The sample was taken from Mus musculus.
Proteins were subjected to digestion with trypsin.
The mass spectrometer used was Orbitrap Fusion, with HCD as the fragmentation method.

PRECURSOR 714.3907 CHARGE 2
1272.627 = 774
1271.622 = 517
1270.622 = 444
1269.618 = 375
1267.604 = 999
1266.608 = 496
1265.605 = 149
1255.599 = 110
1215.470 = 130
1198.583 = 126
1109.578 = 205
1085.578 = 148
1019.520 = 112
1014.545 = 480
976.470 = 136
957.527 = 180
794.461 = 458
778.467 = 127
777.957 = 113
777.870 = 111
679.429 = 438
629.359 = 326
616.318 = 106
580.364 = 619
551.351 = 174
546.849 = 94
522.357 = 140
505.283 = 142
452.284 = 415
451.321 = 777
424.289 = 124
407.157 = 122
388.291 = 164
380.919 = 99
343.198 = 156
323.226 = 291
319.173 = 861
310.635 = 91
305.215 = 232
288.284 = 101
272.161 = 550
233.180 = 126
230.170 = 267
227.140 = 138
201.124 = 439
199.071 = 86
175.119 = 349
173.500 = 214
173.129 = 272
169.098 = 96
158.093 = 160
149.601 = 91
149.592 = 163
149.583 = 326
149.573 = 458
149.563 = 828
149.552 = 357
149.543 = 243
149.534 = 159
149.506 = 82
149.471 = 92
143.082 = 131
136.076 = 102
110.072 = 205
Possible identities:
1) SLAAAGYDVEK(+304.21) (prob. 0.99)
Monoisotopic mass: 1426.7628 Da
Mass error: +2.8 ppm
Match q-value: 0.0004
Organism: Mus musculus
Stretches of unproven order: S1-L2
Ion assignments: 451.321 y1, 580.364 y2, 679.429 y3, 794.461 y4, 957.527 y5, 1014.545 y6, 1085.578 y7, 201.124 b2, 272.161 b3, 343.198 b4, 173.129 a2, 407.157 int(AGYD), 136.076 immonium Y, 305.215 tag ion